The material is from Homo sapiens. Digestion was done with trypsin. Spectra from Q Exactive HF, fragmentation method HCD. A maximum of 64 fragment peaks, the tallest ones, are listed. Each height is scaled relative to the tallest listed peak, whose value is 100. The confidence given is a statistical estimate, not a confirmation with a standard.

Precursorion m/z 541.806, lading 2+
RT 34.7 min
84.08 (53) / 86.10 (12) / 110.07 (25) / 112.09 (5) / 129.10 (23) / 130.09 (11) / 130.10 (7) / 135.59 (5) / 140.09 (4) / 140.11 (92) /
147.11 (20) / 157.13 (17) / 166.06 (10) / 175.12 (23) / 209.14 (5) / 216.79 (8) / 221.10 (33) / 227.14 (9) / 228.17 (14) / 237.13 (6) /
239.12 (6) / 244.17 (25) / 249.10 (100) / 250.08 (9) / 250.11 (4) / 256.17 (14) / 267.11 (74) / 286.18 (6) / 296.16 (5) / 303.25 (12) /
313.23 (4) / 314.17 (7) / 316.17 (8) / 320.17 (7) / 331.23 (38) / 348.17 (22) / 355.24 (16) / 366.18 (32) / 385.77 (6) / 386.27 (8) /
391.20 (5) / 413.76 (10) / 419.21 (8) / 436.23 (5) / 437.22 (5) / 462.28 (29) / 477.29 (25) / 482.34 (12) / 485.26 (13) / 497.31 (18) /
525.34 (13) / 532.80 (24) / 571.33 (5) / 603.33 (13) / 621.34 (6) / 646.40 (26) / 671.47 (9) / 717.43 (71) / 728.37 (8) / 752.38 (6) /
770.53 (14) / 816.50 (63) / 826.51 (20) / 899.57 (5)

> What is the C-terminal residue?
Lysine (K)

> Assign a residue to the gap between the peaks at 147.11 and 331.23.
Between the peaks lies a gap of 184.12, matching lysine (K) with propionylation, for which the residue mass is 184.12.

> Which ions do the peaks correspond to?
147.11 = y1+ +K | 331.23 = y2+ +K[Propionyl] | 462.28 = y3+ +M | 646.40 = y4+ +K[Propionyl] | 717.43 = y5+ +A | 816.50 = y6+ +V | 477.29 = y7++ +H | 267.11 = b2+ +EH | 366.18 = b3+ +V | 437.22 = b4+ +A | 621.34 = b5+ +K[Propionyl] | 752.38 = b6+ +M | 129.10 = y1-H2O+ | 130.09 = y1-NH3+ | 313.23 = y2-H2O+ | 249.10 = b2-H2O+ | 348.17 = b3-H2O+ | 419.21 = b4-H2O+ | 603.33 = b5-H2O+ | 239.12 = a2+ | 532.80 = prec-H2O++ | 209.14 = internal HV-CO | 228.17 = internal AK[Propionyl]-CO | 237.13 = internal HV | 256.17 = internal AK[Propionyl] | 316.17 = internal K[Propionyl]M | 355.24 = internal VAK[Propionyl] | 571.33 = internal AK[Propionyl]MK[Propionyl] | 84.08 = immonium K-NH3 | 110.07 = immonium H

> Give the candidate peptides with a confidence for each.
EHVAK[Propionyl]MK[Propionyl]K (high, 90%)

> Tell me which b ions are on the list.
b2, b3, b4, b5 and b6.

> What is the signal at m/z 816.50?
mz=816.50; ion=y6+; description=the last 6 residues (VAKMKK), charge 1+